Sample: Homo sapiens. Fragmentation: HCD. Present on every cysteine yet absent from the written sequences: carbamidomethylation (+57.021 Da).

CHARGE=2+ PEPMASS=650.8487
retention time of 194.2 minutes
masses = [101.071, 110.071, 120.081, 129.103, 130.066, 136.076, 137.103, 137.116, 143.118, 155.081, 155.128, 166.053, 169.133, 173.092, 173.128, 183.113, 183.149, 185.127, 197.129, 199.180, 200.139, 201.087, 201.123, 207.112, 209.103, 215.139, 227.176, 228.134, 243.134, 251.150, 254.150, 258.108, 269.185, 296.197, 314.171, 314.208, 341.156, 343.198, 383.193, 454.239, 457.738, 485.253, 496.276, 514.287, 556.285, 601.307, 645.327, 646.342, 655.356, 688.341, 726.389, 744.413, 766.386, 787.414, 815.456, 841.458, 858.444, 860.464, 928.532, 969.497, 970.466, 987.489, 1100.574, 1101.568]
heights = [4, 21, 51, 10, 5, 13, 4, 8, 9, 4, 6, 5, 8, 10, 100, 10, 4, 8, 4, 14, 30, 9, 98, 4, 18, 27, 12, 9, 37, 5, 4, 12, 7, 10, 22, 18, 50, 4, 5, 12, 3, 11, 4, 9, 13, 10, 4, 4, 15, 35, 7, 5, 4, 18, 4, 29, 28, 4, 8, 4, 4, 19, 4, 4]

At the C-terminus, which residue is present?
The residue is asparagine (N).

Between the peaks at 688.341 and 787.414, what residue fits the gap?
That is a gap of 99.073, so it matches valine (V) (residue mass 99.068).

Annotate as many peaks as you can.
110.071 is H immonium, 120.081 is F immonium, 173.092 is internal EA-CO, 173.128 is a2, 183.113 is b2-H2O, 199.180 is internal LL-CO, 201.087 is internal EA, 201.123 is b2, 209.103 is internal HA, 215.139 is internal LE-CO, 227.176 is internal LL, 243.134 is internal LE, 251.150 is internal LH, 296.197 is b3-H2O, 314.171 is internal LEA, 314.208 is b3, 341.156 is y3, 454.239 is y4, 485.253 is internal SFLH, 496.276 is b5-H2O, 514.287 is b5, 601.307 is y5, 688.341 is y6, 787.414 is y7, 858.444 is y8, 970.466 is y9-NH3, 987.489 is y9, 1100.574 is y10, 1101.568 is y10 M+1

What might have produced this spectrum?
1) SLLEAVSFLHAN: 0.99

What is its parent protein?
Phosphorylase b kinase gamma catalytic chain, liver/testis isoform (PHKG2, P15735), residues 136 to 147.

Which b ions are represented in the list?
b2, b3 and b5.